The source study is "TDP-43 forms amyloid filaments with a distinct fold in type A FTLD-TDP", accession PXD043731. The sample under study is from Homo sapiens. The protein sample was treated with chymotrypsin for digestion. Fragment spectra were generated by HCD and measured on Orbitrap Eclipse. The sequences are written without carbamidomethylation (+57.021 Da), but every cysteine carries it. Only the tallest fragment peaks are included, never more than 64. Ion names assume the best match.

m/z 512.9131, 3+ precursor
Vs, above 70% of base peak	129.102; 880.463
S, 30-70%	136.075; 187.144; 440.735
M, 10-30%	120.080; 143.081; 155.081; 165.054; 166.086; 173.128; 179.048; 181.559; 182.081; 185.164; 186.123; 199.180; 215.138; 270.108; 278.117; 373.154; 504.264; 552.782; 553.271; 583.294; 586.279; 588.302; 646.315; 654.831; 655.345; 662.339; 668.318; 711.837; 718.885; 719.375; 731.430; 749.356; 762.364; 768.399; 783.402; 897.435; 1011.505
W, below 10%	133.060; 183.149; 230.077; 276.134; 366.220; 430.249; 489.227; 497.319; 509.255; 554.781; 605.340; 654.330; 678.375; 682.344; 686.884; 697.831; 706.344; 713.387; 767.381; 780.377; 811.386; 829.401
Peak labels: 655.345 -> y(5), 783.402 -> y(6) +Q, 880.463 -> y(7) +P, 440.735 -> y(7)^2+, 1011.505 -> y(8) +M, 554.781 -> y(9)^2+ +P, 583.294 -> y(10)^2+ +G, 697.831 -> y(12)^2+ +ND, 143.081 -> b(2) +AA, 270.108 -> internal DGP
Top candidate: AANDGPMPQTREHL
Est. probability: 99%
Modifications: none; Precursor error: +1.6 ppm; Explained intensity: 25%; Bond coverage: 7 of 13; Source protein: Elongation factor Tu, mitochondrial (TUFM, P49411); Observed mass: 1535.717 Da; Peptide ends: one end was not made by the enzyme